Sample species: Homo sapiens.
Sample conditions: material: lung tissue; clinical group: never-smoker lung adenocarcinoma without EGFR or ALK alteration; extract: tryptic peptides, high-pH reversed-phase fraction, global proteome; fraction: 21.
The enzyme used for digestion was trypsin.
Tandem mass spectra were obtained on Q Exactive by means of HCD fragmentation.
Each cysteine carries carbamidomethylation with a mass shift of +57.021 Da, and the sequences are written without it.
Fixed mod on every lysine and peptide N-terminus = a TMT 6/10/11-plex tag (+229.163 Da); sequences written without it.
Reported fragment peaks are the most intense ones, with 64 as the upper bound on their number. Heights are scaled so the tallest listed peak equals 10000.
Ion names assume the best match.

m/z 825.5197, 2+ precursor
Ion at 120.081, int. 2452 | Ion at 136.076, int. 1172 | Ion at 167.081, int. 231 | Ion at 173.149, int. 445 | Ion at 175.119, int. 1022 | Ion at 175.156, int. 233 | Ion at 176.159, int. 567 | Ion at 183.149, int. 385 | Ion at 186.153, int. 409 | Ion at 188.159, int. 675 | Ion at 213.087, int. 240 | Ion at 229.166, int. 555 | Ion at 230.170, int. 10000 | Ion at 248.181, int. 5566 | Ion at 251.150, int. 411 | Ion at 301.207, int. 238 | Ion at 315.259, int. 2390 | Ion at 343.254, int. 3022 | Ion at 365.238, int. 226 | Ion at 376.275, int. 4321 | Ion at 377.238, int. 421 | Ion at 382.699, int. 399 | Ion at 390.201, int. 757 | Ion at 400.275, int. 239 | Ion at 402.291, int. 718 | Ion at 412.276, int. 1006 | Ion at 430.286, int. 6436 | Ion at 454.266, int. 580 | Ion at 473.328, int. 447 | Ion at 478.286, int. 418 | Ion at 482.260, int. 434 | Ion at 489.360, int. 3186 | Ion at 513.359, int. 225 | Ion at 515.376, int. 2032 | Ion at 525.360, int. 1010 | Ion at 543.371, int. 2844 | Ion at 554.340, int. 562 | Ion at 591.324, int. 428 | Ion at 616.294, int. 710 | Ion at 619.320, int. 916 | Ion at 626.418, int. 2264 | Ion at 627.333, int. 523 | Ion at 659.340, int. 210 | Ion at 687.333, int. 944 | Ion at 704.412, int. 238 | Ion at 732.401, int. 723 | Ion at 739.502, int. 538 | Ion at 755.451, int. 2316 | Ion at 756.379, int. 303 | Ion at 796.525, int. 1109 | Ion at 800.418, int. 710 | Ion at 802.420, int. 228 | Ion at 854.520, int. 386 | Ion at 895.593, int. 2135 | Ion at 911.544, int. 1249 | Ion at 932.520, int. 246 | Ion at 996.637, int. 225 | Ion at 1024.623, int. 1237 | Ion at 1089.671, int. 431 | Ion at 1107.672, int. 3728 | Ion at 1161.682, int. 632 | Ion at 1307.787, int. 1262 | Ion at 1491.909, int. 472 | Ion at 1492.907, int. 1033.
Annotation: 376.275 is y1, 489.360 is y2, 626.418 is y3, 739.502 is y4, 796.525 is y5, 895.593 is y6, 1107.672 is y8, 554.340 is y8++, 1307.787 is y10, 343.254 is b1, 430.286 is b2, 543.371 is b3, 755.451 is b5, 854.520 is b6, 911.544 is b7, 1024.623 is b8, 1161.682 is b9, 1089.671 is y8-H2O, 412.276 is b2-H2O, 525.360 is b3-H2O, 315.259 is a1, 402.291 is a2, 515.376 is a3, 213.087 is internal PD, 251.150 is internal LH, 482.260 is internal PDVGL, 619.320 is internal PDVGLH, 230.170 is whole tag
Candidate: ISIPDVGLHLK
Chance of being right: 99%
Modified residues: only the fixed ones
Chemical formula: C71[13C]8H134N16[15N]2O19
Precursor mass error: -2.0 ppm
Backbone bonds with an ion: 9 of 10
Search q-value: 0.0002
From protein: Neuroblast differentiation-associated protein AHNAK (AHNAK, Q09666)
Protein positions: 1451-1461